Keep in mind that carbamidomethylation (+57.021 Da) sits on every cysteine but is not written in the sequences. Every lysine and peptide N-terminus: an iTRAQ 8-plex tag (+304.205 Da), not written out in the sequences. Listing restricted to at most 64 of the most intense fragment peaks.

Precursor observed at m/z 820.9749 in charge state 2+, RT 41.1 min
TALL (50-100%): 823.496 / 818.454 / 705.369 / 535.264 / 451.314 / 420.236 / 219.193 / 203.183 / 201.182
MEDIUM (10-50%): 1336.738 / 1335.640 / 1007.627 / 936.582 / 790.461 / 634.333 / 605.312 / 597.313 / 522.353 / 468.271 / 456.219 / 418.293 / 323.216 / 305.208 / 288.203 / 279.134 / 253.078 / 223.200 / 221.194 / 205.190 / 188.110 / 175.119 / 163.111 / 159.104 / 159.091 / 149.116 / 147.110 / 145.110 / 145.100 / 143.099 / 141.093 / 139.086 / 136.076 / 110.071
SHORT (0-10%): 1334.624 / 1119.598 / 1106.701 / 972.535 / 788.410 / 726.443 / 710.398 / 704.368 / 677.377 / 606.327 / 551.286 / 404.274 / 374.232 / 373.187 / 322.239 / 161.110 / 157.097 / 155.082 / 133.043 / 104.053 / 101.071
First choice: DDVALPGFAK
Chance of being right: 0.99
Lower-ranked matches: none
Modified residues: only the fixed ones
Elemental formula: C61[13C]14H121N17[15N]2O21
Calculated monoisotopic mass: 1639.9395 Da
Mass error: -2.6 ppm
Bonds covered: 9 of 9
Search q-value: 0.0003
Precursor neutral mass: 1639.935 Da
Fragment matches:
y1 +K: 451.314
y2 +A: 522.353
y4 +GF: 726.443
y5 +P: 823.496
y6 +L: 936.582
y7 +A: 1007.627
b1 +D: 420.236
b2 +D: 535.264
b3 +V: 634.333
b4 +A: 705.369
b5 +L: 818.454
b7 +PG: 972.535
b8 +F: 1119.598
a4: 677.377
a5: 790.461
internal-PGFA: 373.187

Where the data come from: Sample: Penaeus vannamei. Conditions of this sample: material: hepatopancreas; treatment: white spot syndrome virus infection; time: 12 h post infection. The digestion used trypsin. Source instrument: Q Exactive HF.